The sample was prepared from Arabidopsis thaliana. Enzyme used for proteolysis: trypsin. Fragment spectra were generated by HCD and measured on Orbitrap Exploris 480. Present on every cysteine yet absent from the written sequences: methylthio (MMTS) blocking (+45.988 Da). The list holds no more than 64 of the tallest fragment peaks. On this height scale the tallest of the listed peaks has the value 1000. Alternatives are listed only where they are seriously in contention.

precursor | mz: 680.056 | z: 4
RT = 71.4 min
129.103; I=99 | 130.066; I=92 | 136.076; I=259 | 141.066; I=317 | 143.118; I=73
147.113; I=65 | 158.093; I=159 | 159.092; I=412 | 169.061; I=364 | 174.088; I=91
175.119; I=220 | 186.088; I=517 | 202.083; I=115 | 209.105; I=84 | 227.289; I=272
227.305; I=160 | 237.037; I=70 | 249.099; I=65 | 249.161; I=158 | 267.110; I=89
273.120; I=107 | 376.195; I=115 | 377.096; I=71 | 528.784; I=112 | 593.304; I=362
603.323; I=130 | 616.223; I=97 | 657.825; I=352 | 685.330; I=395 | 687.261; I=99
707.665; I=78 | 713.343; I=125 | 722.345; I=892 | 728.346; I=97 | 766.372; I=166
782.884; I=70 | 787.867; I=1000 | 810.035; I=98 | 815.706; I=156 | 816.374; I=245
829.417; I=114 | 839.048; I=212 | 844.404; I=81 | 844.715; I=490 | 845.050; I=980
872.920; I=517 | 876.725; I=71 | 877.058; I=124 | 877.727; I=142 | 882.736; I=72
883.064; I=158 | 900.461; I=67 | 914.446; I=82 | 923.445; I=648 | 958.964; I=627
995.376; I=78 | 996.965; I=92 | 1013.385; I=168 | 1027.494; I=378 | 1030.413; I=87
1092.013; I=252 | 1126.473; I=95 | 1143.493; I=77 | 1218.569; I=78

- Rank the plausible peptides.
  ANSCIEHATGIMEEERAPENLSNR [99%]

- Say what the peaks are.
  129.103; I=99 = ? | 130.066; I=92 = ? | 136.076; I=259 = ? | 141.066; I=317 = ? | 143.118; I=73 = ?
147.113; I=65 = ? | 158.093; I=159 = a2 | 159.092; I=412 = ? | 169.061; I=364 = b2-NH3 | 174.088; I=91 = int. NS-CO
175.119; I=220 = y1 | 186.088; I=517 = b2 | 202.083; I=115 = int. NS | 209.105; I=84 = int. HA | 227.289; I=272 = ?
227.305; I=160 = ? | 237.037; I=70 = int. SC | 249.099; I=65 = int. EH-H2O | 249.161; I=158 = ? | 267.110; I=89 = int. EH
273.120; I=107 = b3 | 376.195; I=115 = y3 | 377.096; I=71 = ? | 528.784; I=112 = y9^2 | 593.304; I=362 = y10^2
603.323; I=130 = y5 | 616.223; I=97 = ? | 657.825; I=352 = y11^2 | 685.330; I=395 = y18^3 | 687.261; I=99 = ?
707.665; I=78 = ? | 713.343; I=125 = y12-H2O^2 | 722.345; I=892 = y12^2 | 728.346; I=97 = y19^3 | 766.372; I=166 = ?
782.884; I=70 = ? | 787.867; I=1000 = y13^2 | 810.035; I=98 = ? | 815.706; I=156 = y21^3 | 816.374; I=245 = ?
829.417; I=114 = y7 | 839.048; I=212 = ? | 844.404; I=81 = y14^2 | 844.715; I=490 = y22^3 | 845.050; I=980 = y22^3 M+1
872.920; I=517 = y15^2 | 876.725; I=71 = ? | 877.058; I=124 = ? | 877.727; I=142 = ? | 882.736; I=72 = y23^3
883.064; I=158 = y23^3 M+1 | 900.461; I=67 = y8 | 914.446; I=82 = y16-H2O^2 | 923.445; I=648 = y16^2 | 958.964; I=627 = y17^2
995.376; I=78 = ? | 996.965; I=92 = ? | 1013.385; I=168 = b10-NH3 | 1027.494; I=378 = y18^2 | 1030.413; I=87 = b10
1092.013; I=252 = y19^2 | 1126.473; I=95 = b11-NH3 | 1143.493; I=77 = b11 | 1218.569; I=78 = ?

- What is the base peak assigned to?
  Ion y13^2 is the peak at m/z 787.867: the last 13 residues (MEEERAPENLSNR), charge 2+.